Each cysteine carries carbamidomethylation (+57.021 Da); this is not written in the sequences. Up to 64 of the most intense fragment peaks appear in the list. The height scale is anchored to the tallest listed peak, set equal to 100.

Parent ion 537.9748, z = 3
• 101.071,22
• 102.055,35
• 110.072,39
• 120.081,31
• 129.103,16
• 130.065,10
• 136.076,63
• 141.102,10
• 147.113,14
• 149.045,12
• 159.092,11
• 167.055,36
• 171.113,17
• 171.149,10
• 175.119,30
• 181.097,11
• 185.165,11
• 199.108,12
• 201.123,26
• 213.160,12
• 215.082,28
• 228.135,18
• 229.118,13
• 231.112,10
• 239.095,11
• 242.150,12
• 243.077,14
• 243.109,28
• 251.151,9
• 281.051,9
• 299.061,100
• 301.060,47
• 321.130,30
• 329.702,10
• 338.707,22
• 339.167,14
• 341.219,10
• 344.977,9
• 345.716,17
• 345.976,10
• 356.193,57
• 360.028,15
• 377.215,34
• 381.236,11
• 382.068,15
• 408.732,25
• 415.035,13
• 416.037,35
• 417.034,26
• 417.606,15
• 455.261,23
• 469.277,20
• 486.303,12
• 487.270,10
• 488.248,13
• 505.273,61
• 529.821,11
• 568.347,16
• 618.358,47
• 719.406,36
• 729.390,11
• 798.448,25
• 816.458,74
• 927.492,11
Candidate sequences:
1) INQLVVEPTLQTTR | very high
Modifications: none | Mass error: +2.1 ppm | Share of listed intensity explained: 39% | Neutral mass: 1610.903 Da
Peak labels:
• 101.071,22 Q immonium
• 102.055,35 E immonium
• 110.072,39 n/a
• 120.081,31 n/a
• 129.103,16 n/a
• 130.065,10 n/a
• 136.076,63 n/a
• 141.102,10 n/a
• 147.113,14 n/a
• 149.045,12 n/a
• 159.092,11 n/a
• 167.055,36 n/a
• 171.113,17 n/a
• 171.149,10 n/a
• 175.119,30 y1
• 181.097,11 n/a
• 185.165,11 n/a
• 199.108,12 n/a
• 201.123,26 n/a
• 213.160,12 n/a
• 215.082,28 n/a
• 228.135,18 b2
• 229.118,13 n/a
• 231.112,10 n/a
• 239.095,11 n/a
• 242.150,12 n/a
• 243.077,14 n/a
• 243.109,28 n/a
• 251.151,9 n/a
• 281.051,9 n/a
• 299.061,100 n/a
• 301.060,47 n/a
• 321.130,30 n/a
• 329.702,10 n/a
• 338.707,22 n/a
• 339.167,14 b3-NH3
• 341.219,10 internal QLV
• 344.977,9 n/a
• 345.716,17 n/a
• 345.976,10 n/a
• 356.193,57 b3
• 360.028,15 n/a
• 377.215,34 y3
• 381.236,11 n/a
• 382.068,15 n/a
• 408.732,25 y7^2+
• 415.035,13 n/a
• 416.037,35 n/a
• 417.034,26 n/a
• 417.606,15 n/a
• 455.261,23 internal NQLV
• 469.277,20 b4
• 486.303,12 n/a
• 487.270,10 n/a
• 488.248,13 y4-NH3
• 505.273,61 y4
• 529.821,11 n/a
• 568.347,16 b5
• 618.358,47 y5
• 719.406,36 y6
• 729.390,11 n/a
• 798.448,25 y7-H2O
• 816.458,74 y7
• 927.492,11 y8-H2O

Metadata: Digestion protease: trypsin. Instrument: Q Exactive HF (fragmentation by HCD).